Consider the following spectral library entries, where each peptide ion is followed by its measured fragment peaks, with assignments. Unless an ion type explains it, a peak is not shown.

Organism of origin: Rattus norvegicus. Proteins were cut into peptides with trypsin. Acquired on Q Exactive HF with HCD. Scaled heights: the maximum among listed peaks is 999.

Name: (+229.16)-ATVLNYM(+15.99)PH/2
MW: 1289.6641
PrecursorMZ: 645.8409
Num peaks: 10
110.072 301 H immonium
136.076 455 Y immonium
156.077 482 y(1)
230.171 789 cleaved tag
235.120 577 y(2)-H2O
253.130 999 y(2)
273.212 322 a(1)
301.207 521 b(1)
728.453 526 b(5)
891.512 387 b(6)
Confidence: very strong

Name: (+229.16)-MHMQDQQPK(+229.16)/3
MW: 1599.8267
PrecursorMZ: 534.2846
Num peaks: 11
101.071 284 Q immonium
104.053 163 M immonium
110.072 430 H immonium
230.171 477 cleaved tag
376.275 305 y(1)
436.704 272 b(5) 2+
473.329 999 y(2)
498.269 296 b(2)
500.733 202 b(6) 2+
629.314 191 b(3)
872.394 142 b(5)
Confidence: very strong

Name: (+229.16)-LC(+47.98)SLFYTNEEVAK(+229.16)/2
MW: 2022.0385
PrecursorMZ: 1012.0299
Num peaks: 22
120.081 60 F immonium
136.076 82 Y immonium
230.170 276 cleaved tag
315.259 55 a(1)
343.255 192 b(1)
376.276 564 y(1)
447.315 375 y(2)
494.250 164 b(2)
546.383 161 y(3)
553.286 123 a(3)
563.270 999 b(3)-H2O
581.281 445 b(3)
675.433 131 y(4)
676.354 635 b(4)-H2O
804.470 112 y(5)
841.435 77 b(5)
918.513 212 y(6)
1019.556 432 y(7)
1182.624 523 y(8)
1329.695 392 y(9)
1442.776 261 y(10)
1529.800 113 y(11)
Confidence: strong

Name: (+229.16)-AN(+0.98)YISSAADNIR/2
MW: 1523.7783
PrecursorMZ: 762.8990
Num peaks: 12
136.076 127 Y immonium
175.119 512 y(1)
230.171 999 cleaved tag
301.208 129 b(1)
402.247 405 y(3)
416.234 436 b(2)
579.299 156 b(3)
692.384 124 b(4)
746.386 136 y(7)
754.383 203 parent-NH3 2+
1109.564 241 y(10)
1123.547 214 b(9)
Confidence: very strong

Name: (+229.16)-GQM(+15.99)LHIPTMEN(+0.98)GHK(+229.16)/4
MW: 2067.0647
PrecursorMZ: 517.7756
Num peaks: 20
102.055 204 E immonium
104.053 87 M immonium
110.072 999 H immonium
230.171 374 cleaved tag
257.171 169 y(2) 2+
285.681 100 y(3) 2+
343.196 149 y(4) 2+
376.276 636 y(1)
406.718 351 b(5) 2+
473.236 81 y(6) 2+
513.341 106 y(2)
523.764 88 y(7) 2+
562.284 117 b(3)
563.281 122 y(8)-H2O 2+
570.357 145 y(3)
572.287 446 y(8) 2+
611.373 146 b(4)-CH4SO
675.372 226 b(4)
685.386 171 y(4)
814.428 108 y(5)
Confidence: very strong